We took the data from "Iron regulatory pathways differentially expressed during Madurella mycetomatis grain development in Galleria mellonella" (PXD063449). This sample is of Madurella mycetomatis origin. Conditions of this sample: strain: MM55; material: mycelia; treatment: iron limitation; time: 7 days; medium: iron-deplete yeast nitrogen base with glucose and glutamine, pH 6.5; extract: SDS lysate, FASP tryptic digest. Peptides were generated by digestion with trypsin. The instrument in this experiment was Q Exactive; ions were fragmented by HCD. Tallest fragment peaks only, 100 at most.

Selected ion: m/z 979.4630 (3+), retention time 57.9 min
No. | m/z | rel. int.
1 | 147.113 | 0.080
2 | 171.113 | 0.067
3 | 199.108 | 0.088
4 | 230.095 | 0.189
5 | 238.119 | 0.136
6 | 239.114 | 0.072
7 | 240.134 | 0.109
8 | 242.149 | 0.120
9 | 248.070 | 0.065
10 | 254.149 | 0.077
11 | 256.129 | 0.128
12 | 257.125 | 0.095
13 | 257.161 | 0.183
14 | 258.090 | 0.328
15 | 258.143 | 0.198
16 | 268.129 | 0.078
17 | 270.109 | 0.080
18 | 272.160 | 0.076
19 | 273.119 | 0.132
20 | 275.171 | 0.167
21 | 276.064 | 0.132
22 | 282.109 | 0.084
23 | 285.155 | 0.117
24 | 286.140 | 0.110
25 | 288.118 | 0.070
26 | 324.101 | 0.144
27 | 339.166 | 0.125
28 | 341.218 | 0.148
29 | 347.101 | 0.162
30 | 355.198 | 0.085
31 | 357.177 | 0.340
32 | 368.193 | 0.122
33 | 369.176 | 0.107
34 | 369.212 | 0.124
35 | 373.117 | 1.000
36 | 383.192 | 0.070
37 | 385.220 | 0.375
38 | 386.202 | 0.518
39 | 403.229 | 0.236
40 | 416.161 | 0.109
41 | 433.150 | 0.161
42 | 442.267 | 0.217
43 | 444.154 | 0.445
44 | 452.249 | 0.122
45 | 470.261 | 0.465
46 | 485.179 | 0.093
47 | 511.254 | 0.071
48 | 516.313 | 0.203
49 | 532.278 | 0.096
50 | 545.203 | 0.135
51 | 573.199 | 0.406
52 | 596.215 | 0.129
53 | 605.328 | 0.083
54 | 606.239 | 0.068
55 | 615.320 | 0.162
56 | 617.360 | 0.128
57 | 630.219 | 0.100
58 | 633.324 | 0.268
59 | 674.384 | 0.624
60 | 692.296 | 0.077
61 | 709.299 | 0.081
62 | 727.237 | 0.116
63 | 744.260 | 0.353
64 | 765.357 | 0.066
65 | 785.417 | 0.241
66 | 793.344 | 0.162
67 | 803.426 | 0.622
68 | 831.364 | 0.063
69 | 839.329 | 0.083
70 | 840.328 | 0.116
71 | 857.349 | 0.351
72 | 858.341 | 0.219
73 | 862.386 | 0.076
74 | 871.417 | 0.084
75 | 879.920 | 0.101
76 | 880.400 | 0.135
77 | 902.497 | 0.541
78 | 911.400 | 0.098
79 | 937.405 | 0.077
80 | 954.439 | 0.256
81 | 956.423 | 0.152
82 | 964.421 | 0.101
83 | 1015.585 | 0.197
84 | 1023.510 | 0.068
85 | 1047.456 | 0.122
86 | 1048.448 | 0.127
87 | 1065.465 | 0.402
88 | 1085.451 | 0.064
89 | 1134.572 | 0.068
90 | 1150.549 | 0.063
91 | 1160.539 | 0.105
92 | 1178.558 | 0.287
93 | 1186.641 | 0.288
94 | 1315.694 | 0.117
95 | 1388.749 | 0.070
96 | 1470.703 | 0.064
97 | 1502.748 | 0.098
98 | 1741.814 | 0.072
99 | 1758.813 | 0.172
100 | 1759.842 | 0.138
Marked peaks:
y1 +K 147.113
y2 +Q 275.171
y3 +Q 403.229
y4 +I 516.313
y5 +T 617.360
y6 +G 674.384
y7 +E 803.426
y8 +V 902.497
y9 +L 1015.585
y11 +GN 1186.641
y12 +E 1315.694
y16^2+ 879.920
b2 +TP 199.108
b3 +S 286.140
b4 +A 357.177
b5 +I 470.261
b6 +Y 633.324
b9 +C(+57.02)SG 937.405
b10 +Q 1065.465
b11 +I 1178.558
y2-H2O 257.161
y3-H2O 385.220
y3-NH3 386.202
y7-H2O 785.417
y16-NH3 1741.814
b3-H2O 268.129
b4-H2O 339.166
b5-H2O 452.249
b6-H2O 615.320
b10-H2O 1047.456
b10-NH3 1048.448
b11-H2O 1160.539
a2 171.113
a3 258.143
a5 442.267
a6 605.328
a11 1150.549
internal PC(+57.02)-CO 230.095
internal PSA-H2O 238.119
internal QI 242.149
internal C(+57.02)S 248.070
internal SAI-H2O 254.149
internal PSA 256.129
internal QQ 257.125
internal PC(+57.02) 258.090
internal EGT-H2O 270.109
internal SAI 272.160
internal SGQ 273.119
internal C(+57.02)D 276.064
internal GNL 285.155
internal EGT 288.118
internal YC(+57.02) 324.101
internal C(+57.02)DA 347.101
internal PSAI 369.212
internal PC(+57.02)D 373.117
internal C(+57.02)SGQ 433.150
internal PC(+57.02)DA 444.154
internal PSAIY 532.278
internal PC(+57.02)DAE 573.199
internal PC(+57.02)DAEG 630.219
Proposed sequence: TPSAIYC(+57.02)SGQIPC(+57.02)DAEGNLVEGTIQQK - 99%
Precursor mass error: -0.7 ppm; Bond coverage: 19 of 26; Source protein: 2-iminobutanoate/2-iminopropanoate deaminase (MMYC01_202350, A0A175WEF5); Position in protein: 33-59; Residues the ladder does not order: T1-P2, C7-G9, P12-A15, G17-N18